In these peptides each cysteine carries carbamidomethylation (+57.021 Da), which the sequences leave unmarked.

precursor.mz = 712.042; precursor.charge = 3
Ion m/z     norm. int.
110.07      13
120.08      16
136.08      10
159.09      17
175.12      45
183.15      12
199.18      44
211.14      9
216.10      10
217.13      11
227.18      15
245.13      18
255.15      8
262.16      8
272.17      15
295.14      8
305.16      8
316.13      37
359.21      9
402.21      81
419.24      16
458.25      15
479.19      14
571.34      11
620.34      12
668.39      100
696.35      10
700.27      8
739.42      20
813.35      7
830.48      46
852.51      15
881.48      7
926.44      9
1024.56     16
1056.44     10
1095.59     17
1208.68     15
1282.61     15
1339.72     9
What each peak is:
175.12 y1
272.17 y2
458.25 y3
571.34 y4
668.39 y5
739.42 y6
852.51 y7
1024.56 y9
1095.59 y10
1208.68 y11
1339.72 y12
227.18 b2
926.44 b8
1282.61 b12
255.15 y2-17
199.18 a2
183.15 int(PL-28)
211.14 int(PL)
216.10 int(SQ)
217.13 int(ML-28)
245.13 int(ML)
110.07 imm(H)
159.09 imm(W)
Ranking:
#1 LLTDSQHMLAGDLAPLWPR	0.99
Mods: none
Formula: C96H152N26O27S
Theoretical neutral mass: 2133.1041 Da
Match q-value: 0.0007
Observed mass: 2133.104 Da
Residues the ladder does not order: T3-H7, G11-D12

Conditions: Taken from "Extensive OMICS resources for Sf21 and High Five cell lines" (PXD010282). Species in the dataset: Spodoptera frugiperda and Trichoplusia ni. Sample conditions: strain: Sf21; material: cells; extract: tryptic peptides, high pH reversed-phase prefractionated; method: MaxQuant Andromeda peak list, HCD FTMS. For digestion, trypsin was used. Charge deconvolution was applied to those fragments whose charge was readable.